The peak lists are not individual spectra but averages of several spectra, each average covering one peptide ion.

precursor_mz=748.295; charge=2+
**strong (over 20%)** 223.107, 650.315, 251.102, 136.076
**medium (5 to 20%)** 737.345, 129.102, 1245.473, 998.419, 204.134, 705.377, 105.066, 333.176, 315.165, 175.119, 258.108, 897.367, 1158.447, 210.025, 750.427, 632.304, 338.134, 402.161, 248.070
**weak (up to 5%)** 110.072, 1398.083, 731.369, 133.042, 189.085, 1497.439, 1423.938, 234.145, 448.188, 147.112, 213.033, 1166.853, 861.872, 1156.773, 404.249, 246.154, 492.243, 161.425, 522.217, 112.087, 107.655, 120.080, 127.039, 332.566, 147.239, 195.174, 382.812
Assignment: SYSC[Carbamidomethyl]TC[Carbamidomethyl]SPGYEGK
Probability correct: 99%
Modifications: carbamidomethylation on C4 and carbamidomethylation on C6 | Chemical formula: C61H90N16O24S2 | Calculated mass: 1494.5755 Da | Share of listed intensity explained: 70% | Source protein: Vitamin K-dependent protein Z (Proz, Q9CQW3) | Protein positions: 108-120 | Taxon: Mus musculus
Ions assigned: y1 = 147.112, y2 = 204.134, y3 = 333.176, y6 = 650.315, y7 = 737.345, y8 = 897.367, y9 = 998.419, y10 = 1158.447, y11 = 1245.473, b2 = 251.102, b3 = 338.134, y1-H2O = 129.102, y3-H2O = 315.165, y6-H2O = 632.304, a2 = 223.107, int(SC[Carbamidomethyl]) = 248.070, Imm-C(cam) = 133.042, Imm-Y = 136.076

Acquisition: The biological material was derived from Mus musculus. Ions fragmented via HCD.